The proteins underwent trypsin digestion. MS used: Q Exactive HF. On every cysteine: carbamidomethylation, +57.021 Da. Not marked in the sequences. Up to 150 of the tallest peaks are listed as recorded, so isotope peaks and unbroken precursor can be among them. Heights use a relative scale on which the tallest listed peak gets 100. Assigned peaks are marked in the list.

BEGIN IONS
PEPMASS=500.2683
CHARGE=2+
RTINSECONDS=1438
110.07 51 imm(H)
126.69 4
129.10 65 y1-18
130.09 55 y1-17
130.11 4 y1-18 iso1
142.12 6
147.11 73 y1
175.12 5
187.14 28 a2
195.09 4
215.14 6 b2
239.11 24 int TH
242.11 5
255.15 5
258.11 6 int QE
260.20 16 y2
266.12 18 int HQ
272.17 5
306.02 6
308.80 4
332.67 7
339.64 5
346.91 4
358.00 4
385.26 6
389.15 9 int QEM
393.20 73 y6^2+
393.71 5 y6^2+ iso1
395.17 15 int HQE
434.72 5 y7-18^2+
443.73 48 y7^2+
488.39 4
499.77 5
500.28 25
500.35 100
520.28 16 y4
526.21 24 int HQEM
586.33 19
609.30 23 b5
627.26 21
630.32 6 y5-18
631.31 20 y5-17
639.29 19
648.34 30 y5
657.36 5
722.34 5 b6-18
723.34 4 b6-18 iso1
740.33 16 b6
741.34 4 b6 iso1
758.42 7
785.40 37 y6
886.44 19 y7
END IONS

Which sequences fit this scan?
ITHQEMIK
Chance of being right: 0.99

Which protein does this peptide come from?
Methylthioribulose-1-phosphate dehydratase (APIP, Q96GX9), residues 135 to 142.

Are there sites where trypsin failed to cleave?
No missed sites.

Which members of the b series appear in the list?
b2, b5 and b6.

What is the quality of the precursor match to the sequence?
Expected m/z 500.2682; deviation +0.1 ppm.